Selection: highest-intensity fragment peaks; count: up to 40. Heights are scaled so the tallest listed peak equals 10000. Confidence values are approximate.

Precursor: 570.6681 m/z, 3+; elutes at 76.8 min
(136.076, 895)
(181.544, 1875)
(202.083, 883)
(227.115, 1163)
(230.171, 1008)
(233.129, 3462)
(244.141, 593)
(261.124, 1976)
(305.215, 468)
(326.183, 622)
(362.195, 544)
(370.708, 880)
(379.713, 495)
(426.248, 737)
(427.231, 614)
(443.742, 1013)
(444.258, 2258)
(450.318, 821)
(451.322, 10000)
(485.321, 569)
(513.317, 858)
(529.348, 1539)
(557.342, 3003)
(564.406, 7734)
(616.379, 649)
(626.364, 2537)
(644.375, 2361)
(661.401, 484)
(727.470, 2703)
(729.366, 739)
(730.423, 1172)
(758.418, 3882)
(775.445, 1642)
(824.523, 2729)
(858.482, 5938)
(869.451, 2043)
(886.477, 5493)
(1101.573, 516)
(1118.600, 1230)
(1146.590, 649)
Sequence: SRVTLSNQPYIK[TMTpro] - confident
Elemental formula: C70[13C]7H129N19[15N]2O22; Bonds covered: 9 of 11; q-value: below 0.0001; Protein match: Thy-1 membrane glycoprotein (Thy1, P01831); Position in protein: 77-88; Protein's organism: Mus musculus; Order taken from the database: S1-R2, V3-T4
Peak annotations:
(136.076, 895) <immonium Y>
(181.544, 1875) <n/a>
(202.083, 883) <int. SN>
(227.115, 1163) <b2-NH3>
(230.171, 1008) <n/a>
(233.129, 3462) <int. PY-CO>
(244.141, 593) <b2>
(261.124, 1976) <int. PY>
(305.215, 468) <intact tag>
(326.183, 622) <b3-NH3>
(362.195, 544) <n/a>
(370.708, 880) <b7-H2O^2+>
(379.713, 495) <b7^2+>
(426.248, 737) <b4-H2O>
(427.231, 614) <b4-NH3>
(443.742, 1013) <b8^2+>
(444.258, 2258) <b4>
(450.318, 821) <n/a>
(451.322, 10000) <y1>
(485.321, 569) <n/a>
(513.317, 858) <n/a>
(529.348, 1539) <a5>
(557.342, 3003) <b5>
(564.406, 7734) <y2>
(616.379, 649) <a6>
(626.364, 2537) <b6-H2O>
(644.375, 2361) <b6>
(661.401, 484) <n/a>
(727.470, 2703) <y3>
(729.366, 739) <n/a>
(730.423, 1172) <a7>
(758.418, 3882) <b7>
(775.445, 1642) <n/a>
(824.523, 2729) <y4>
(858.482, 5938) <a8>
(869.451, 2043) <b8-NH3>
(886.477, 5493) <b8>
(1101.573, 516) <n/a>
(1118.600, 1230) <a10>
(1146.590, 649) <b10>

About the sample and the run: The sample under study is from Mus musculus. Sample conditions: strain: Ts65Dn x B6C3F1 offspring; material: cerebral cortex synaptic fraction; extract: Triton-insoluble synaptic fraction. The protease used was trypsin. What were the spectra measured on? Orbitrap Fusion.